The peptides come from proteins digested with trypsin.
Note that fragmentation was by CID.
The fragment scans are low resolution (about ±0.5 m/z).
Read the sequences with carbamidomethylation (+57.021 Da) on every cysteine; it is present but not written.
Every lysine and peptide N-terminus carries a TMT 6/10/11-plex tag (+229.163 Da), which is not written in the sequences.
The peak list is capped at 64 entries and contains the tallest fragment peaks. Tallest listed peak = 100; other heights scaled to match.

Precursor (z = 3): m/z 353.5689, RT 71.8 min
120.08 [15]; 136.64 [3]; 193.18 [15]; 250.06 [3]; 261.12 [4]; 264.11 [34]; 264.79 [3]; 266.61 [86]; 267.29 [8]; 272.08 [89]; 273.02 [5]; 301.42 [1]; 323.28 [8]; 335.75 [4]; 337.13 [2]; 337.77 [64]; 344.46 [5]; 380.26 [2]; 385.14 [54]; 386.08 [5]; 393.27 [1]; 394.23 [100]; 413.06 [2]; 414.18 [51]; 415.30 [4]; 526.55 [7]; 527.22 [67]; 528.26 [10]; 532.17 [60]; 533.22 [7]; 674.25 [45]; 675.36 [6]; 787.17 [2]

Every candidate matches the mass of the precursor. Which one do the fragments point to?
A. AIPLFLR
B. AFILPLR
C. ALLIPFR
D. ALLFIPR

Candidate D. b and y ions matched: 3 for A, 5 for B, 6 for C and 12 for D.

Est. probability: 0.98
Marked peaks: [(272.08, "y2"), (136.64, "y2++"), (385.14, "y3"), (193.18, "y3++"), (532.17, "y4"), (266.61, "y4++"), (323.28, "y5++"), (414.18, "b2"), (527.22, "b3"), (264.11, "b3++"), (674.25, "b4"), (337.77, "b4++"), (394.23, "b5++"), (120.08, "immonium F"), (415.30, "b2 iso1"), (528.26, "b3 iso1"), (533.22, "y4 iso1"), (675.36, "b4 iso1")]